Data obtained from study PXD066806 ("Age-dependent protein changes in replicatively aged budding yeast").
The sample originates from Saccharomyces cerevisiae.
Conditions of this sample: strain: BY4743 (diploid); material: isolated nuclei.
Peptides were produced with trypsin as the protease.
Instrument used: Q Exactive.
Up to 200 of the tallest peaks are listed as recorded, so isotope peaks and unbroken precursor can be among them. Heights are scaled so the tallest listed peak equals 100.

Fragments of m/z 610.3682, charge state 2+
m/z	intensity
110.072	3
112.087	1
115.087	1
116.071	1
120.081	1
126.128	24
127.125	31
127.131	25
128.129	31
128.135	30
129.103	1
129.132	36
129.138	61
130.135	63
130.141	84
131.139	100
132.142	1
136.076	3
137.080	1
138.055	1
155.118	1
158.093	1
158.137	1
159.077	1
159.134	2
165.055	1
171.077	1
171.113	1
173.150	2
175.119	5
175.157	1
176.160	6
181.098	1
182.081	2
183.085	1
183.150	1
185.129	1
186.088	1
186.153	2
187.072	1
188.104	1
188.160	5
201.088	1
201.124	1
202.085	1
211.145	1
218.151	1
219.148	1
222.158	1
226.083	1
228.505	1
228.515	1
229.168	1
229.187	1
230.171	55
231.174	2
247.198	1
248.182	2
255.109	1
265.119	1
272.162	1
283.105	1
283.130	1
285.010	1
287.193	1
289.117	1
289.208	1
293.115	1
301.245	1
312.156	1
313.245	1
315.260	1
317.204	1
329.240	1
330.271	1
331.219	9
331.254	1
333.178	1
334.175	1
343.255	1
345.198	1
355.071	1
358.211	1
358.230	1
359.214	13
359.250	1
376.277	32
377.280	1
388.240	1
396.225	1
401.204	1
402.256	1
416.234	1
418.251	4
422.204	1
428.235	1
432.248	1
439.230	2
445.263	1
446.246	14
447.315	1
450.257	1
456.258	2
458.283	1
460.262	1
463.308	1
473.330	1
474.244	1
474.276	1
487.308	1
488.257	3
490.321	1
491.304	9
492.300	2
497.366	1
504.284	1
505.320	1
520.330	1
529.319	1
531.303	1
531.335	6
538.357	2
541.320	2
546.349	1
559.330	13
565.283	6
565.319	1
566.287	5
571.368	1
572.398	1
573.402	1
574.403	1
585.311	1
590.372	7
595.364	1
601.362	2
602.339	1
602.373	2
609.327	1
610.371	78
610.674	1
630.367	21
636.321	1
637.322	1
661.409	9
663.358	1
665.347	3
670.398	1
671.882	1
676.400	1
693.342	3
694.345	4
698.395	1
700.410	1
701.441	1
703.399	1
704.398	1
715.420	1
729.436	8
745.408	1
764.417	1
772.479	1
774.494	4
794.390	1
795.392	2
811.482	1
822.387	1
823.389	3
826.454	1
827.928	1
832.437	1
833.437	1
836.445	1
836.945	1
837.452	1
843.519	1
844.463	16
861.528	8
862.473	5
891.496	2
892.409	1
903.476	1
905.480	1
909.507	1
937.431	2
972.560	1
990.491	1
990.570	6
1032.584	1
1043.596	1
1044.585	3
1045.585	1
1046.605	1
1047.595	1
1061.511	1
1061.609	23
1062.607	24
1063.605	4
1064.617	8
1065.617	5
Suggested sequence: [+229.1629]-ESLAVDK[+229.1629] (confidence 99%)
Modifications: a TMT 6/10/11-plex tag on the N-terminus and a TMT 6/10/11-plex tag on K7 | Calculated mass: 1218.7225 Da | Precursor error: -0.6 ppm | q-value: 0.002 | Protein: Plasma membrane ATPase 1 (PMA1, P05030) | Residues: 233-239 | Neutral mass: 1218.722 Da | Peptide ends: one end was not made by the enzyme | Order taken from the database: none
Fragment ions:
126.128 → reporter ion
127.125 → reporter ion
127.131 → reporter ion
128.129 → reporter ion
128.135 → reporter ion
129.132 → reporter ion
129.138 → reporter ion
130.135 → reporter ion
130.141 → reporter ion
131.139 → reporter ion
132.142 → reporter ion isotope
171.113 → internal-AV
185.129 → internal-LA
201.124 → internal-SL
230.171 → tag ion
231.174 → tag ion isotope
272.162 → internal-SLA
331.219 → a1
359.214 → b1
359.250 → y1-NH3
376.277 → y1
377.280 → y1 isotope
418.251 → a2
428.235 → b2-H2O
446.246 → b2
474.276 → y2-NH3
491.304 → y2
531.335 → a3
541.320 → b3-H2O
559.330 → b3
590.372 → y3
601.362 → precursor-H2O++
602.373 → a4
610.371 → precursor++
630.367 → b4
661.409 → y4
701.441 → a5
729.436 → b5
774.494 → y5
826.454 → b6-H2O
843.519 → y6-H2O
844.463 → b6
861.528 → y6